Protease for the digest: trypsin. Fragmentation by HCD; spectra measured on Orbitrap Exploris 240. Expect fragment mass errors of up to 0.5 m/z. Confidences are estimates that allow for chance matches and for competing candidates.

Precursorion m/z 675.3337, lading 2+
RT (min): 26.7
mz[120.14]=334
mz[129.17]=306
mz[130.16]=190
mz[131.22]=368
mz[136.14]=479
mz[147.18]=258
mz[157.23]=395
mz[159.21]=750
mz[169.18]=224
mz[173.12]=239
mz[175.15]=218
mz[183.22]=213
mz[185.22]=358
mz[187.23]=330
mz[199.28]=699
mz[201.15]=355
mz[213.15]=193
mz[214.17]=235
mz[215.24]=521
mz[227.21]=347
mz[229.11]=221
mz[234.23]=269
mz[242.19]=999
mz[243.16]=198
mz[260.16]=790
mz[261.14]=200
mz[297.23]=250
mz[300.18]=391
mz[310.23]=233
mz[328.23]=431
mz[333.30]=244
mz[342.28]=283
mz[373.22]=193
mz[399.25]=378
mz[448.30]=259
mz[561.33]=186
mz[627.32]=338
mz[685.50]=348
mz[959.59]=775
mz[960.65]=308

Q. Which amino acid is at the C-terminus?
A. K = lysine.

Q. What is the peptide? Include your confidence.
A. {"SATMPSDVLDVSK": "99%"}

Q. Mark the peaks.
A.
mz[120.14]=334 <unassigned>
mz[129.17]=306 <y1-18>
mz[130.16]=190 <unassigned>
mz[131.22]=368 <a2>
mz[136.14]=479 <unassigned>
mz[147.18]=258 <y1>
mz[157.23]=395 <unassigned>
mz[159.21]=750 <b2>
mz[169.18]=224 <unassigned>
mz[173.12]=239 <unassigned>
mz[175.15]=218 <unassigned>
mz[183.22]=213 <unassigned>
mz[185.22]=358 <unassigned>
mz[187.23]=330 <unassigned>
mz[199.28]=699 <unassigned>
mz[201.15]=355 <unassigned>
mz[213.15]=193 <unassigned>
mz[214.17]=235 <unassigned>
mz[215.24]=521 <unassigned>
mz[227.21]=347 <unassigned>
mz[229.11]=221 <unassigned>
mz[234.23]=269 <y2>
mz[242.19]=999 <b3-18>
mz[243.16]=198 <unassigned>
mz[260.16]=790 <b3>
mz[261.14]=200 <unassigned>
mz[297.23]=250 <unassigned>
mz[300.18]=391 <unassigned>
mz[310.23]=233 <unassigned>
mz[328.23]=431 <unassigned>
mz[333.30]=244 <y3>
mz[342.28]=283 <unassigned>
mz[373.22]=193 <b4-18>
mz[399.25]=378 <unassigned>
mz[448.30]=259 <y4>
mz[561.33]=186 <y5>
mz[627.32]=338 <unassigned>
mz[685.50]=348 <unassigned>
mz[959.59]=775 <y9>
mz[960.65]=308 <y9 isotope>

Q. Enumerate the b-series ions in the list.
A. b2 and b3.